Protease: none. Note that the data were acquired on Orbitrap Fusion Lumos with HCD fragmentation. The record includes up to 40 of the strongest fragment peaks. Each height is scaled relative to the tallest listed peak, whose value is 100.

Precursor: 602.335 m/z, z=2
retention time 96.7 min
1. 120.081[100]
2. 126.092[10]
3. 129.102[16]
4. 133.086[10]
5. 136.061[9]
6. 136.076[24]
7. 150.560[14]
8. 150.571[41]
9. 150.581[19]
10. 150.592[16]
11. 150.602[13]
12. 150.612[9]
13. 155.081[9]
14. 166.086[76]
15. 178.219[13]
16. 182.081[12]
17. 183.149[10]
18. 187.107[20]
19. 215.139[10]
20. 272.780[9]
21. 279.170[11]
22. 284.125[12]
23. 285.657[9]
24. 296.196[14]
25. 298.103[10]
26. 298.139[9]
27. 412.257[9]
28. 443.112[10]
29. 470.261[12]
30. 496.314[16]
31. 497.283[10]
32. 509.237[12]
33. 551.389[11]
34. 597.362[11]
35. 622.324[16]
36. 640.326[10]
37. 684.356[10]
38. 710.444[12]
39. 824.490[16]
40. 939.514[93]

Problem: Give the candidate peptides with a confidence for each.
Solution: LPVVSTLNDVF [0.99]

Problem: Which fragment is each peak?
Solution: 166.09 is y1, 496.31 is b5, 597.36 is b6, 710.44 is b7, 824.49 is b8, 939.51 is b9, 183.15 is a2, 187.11 is VS internal, 215.14 is TL internal, 296.20 is PVV internal, 120.08 is imm(F)

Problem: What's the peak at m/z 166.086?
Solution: That peak, m/z 166.086, is y1: the last residue (F), charge 1+.

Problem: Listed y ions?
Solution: y1.

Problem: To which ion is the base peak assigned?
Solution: m/z 120.081: imm(F), the immonium ion of phenylalanine.